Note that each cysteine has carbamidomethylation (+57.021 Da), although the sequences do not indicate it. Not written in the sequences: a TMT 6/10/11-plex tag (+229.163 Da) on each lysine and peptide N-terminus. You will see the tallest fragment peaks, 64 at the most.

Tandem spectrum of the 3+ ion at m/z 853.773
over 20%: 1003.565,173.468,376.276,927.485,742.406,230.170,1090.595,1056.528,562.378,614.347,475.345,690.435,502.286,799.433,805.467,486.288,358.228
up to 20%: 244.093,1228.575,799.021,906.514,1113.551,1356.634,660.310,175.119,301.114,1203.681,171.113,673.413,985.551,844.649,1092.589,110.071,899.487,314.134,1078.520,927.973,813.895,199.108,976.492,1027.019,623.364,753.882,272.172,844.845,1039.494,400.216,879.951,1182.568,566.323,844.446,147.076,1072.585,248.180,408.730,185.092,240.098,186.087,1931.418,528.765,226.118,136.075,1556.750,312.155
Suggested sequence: QQQQGQEGN[+0.9840]QLSPTDQSVK
Posterior probability: 0.98
PTMs: deamidation on N9 | Backbone bonds with an ion: 18 of 18 | Protein match: Uncharacterized protein (CTHT_0057500, G0SCJ9) | Organism: Chaetomium thermophilum | Neutral mass: 2558.297 Da
Identified fragments:
171.11  internal PT-CO
185.09  internal SP
186.09  internal QG
199.11  internal PT
230.17  cleaved tag
244.09  internal N[+0.9840]Q
301.11  internal GN[+0.9840]Q
314.13  internal PTD
358.23  b1+
376.28  y1+
475.35  y2+
486.29  b2+
502.29  y7++
562.38  y3+
614.35  b3+
673.41  y4-NH3+
690.44  y4+
742.41  b4+
799.43  b5+
805.47  y5+
899.49  a6+
906.51  y6+
927.49  b6+
985.55  y7-H2O+
1003.57  y7+
1039.49  b7-NH3+
1056.53  b7+
1072.59  y8-H2O+
1090.60  y8+
1113.55  b8+
1203.68  y9+
1228.58  b9+
1356.63  b10+
1556.75  b12+

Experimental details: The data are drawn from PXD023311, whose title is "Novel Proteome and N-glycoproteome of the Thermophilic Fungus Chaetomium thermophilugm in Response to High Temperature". Source organism: Thermochaetoides thermophila. Conditions of this sample: strain: CGMCC 3.17990; material: mycelium; medium: CCM medium; time: 3 days growth; temperature: 30, 50 and 55 °C mixed in one TMT set; fraction: 1. Proteolysis: trypsin. Spectra were acquired by HCD fragmentation; the instrument was Q Exactive Plus.